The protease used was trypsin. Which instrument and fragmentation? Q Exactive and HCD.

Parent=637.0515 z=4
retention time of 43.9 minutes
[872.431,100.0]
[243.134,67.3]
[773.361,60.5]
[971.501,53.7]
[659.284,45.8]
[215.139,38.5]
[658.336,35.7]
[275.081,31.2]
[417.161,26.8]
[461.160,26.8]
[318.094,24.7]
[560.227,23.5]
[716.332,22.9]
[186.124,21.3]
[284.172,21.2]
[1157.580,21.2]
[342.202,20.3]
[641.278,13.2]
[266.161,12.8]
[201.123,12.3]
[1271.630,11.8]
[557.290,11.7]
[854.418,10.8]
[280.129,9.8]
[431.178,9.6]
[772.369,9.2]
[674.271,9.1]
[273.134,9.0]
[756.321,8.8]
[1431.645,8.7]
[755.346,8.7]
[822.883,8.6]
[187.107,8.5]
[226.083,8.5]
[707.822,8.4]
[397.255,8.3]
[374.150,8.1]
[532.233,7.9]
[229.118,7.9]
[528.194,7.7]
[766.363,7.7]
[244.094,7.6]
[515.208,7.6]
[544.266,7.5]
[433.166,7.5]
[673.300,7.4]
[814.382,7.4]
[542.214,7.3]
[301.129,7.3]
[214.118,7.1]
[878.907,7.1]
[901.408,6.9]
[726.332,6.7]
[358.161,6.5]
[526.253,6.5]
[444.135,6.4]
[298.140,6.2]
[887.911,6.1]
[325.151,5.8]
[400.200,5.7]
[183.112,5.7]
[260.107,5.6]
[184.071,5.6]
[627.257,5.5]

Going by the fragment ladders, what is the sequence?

The 4+ precursor at m/z 637.0515 corresponds to a neutral mass of 2544.177 Da.

Reading from the C-terminal end, the y series starts at water plus a proton (19.018):
y2 284.172: +265.154 = a gap that could be H + K
y3 397.255: +113.083 = L/I
y4 557.290: +160.035 = C(+57.02)
y5 658.336: +101.046 = T
y6 773.361: +115.025 = D
y7 872.431: +99.070 = V
y8 971.501: +99.070 = V
y9 1157.580: +186.079 = W
y10 1271.630: +114.050 = N
y11 1431.645: +160.015 = C(+57.02)
The last y ion falls 1113.54 short of MH+, which corresponds to unidentified residues

b series, N-terminal residue first, counted from a proton (1.007):
b2 243.134: +242.127 = a gap that could be E + L/I, or K + N
b3 342.202: +99.068 = V
b5 544.266: +202.064 = a gap that could be A + M, or D + S
b6 659.284: +115.018 = D
b7 772.369: +113.085 = L/I
b8 901.408: +129.039 = E

The complement of y 1431.645 lies 213.14 from b 901.408: a gap that could be G + R

That gives [gap 242.127]V[gap 202.064]DLE[gap 213.14]C[+57.0215]NWVVDTC[+57.0215]L[gap 265.154]; these steps do not settle the rest. Each L may be isoleucine.

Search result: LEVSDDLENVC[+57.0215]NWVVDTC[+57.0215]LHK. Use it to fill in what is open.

LE weighs 242.127, for the gap of 242.127.
SD weighs 202.059, for the gap of 202.064.
NV weighs 213.111, for the gap of 213.14.
HK weighs 265.154, for the gap of 265.154.
The peptide's calculated mass is 2544.162 Da.

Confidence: very strong
Identified fragments:
186.124,NV-28 internal
187.107,VS internal
201.123,EV-28 internal
214.118,NV internal
215.139,a(2)
226.083,EN-18 internal
229.118,EV internal
243.134,b(2)
244.094,EN internal
260.107,VC[+57.0215] internal
266.161,y(2)-18
273.134,NW-28 internal
275.081,C[+57.0215]N internal
284.172,y(2)
301.129,NW internal
318.094,SDD internal
342.202,b(3)
358.161,DLE internal
374.150,NVC[+57.0215] internal
397.255,y(3)
400.200,NWV internal
417.161,VSDD internal
431.178,EVSD internal
461.160,C[+57.0215]NW internal
526.253,b(5)-18
544.266,b(5)
557.290,y(4)
560.227,VC[+57.0215]NW internal
641.278,b(6)-18
658.336,y(5)
659.284,b(6)
707.822,y(11)-17^2
716.332,y(11)^2
755.346,y(6)-18
756.321,y(6)-17
772.369,b(7)
773.361,y(6)
814.382,y(13)-17^2
822.883,y(13)^2
854.418,y(7)-18
872.431,y(7)
878.907,y(14)-17^2
901.408,b(8)
971.501,y(8)
1157.580,y(9)
1271.630,y(10)
1431.645,y(11)